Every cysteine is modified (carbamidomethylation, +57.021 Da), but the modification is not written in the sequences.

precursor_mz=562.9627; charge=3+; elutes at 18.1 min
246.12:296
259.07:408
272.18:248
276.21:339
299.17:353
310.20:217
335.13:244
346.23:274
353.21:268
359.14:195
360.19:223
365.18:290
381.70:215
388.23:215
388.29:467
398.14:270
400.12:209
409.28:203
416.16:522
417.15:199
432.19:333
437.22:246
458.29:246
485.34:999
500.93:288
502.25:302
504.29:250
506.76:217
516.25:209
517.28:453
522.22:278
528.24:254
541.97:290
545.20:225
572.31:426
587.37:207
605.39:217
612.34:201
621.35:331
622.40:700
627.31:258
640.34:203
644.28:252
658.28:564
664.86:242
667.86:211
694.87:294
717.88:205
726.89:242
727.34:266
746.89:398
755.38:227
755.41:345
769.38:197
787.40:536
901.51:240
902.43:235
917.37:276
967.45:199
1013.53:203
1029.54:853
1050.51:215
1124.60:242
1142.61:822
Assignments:
388.29 y3
485.34 y4
622.40 y5
1029.54 y8
1142.61 y9
621.35 y10^2+
694.87 y11^2+
299.17 b3
787.40 b7
506.76 y8-17^2+
1124.60 y9-18
612.34 y10-18^2+
528.24 b5-17
640.34 b6-18
769.38 b7-18
360.19 int M[+15.9949]VL
416.16 int YDH
545.20 int EYDH
Proposed sequence: LGQM[+15.9949]VLEYDHPLKK
Certainty: 0.99
Also possible: none in contention
Modifications: oxidation on M4 | Calculated monoisotopic mass: 1685.8811 Da | Explained intensity: 38% | Bonds covered: 8 of 13 | Protein match: Nck-associated protein 1-like (Nckap1l, Q8K1X4) | Observed mass: 1685.866 Da | Residues the ladder does not order: L1-Q3, Y8-D9, L12-K14

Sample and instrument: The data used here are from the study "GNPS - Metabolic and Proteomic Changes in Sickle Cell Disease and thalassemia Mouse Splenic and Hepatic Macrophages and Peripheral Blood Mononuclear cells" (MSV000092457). Species: Mus musculus. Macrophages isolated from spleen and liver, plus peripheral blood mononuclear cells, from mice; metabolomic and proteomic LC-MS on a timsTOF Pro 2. Conditions of this sample: material: spleen macrophages; health: beta-thalassemia; genotype: Hbbth3/+ (heterozygous beta1/beta2 globin deletion). Proteins were proteolysed with trypsin. The mass spectrometer was timsTOF Pro 2.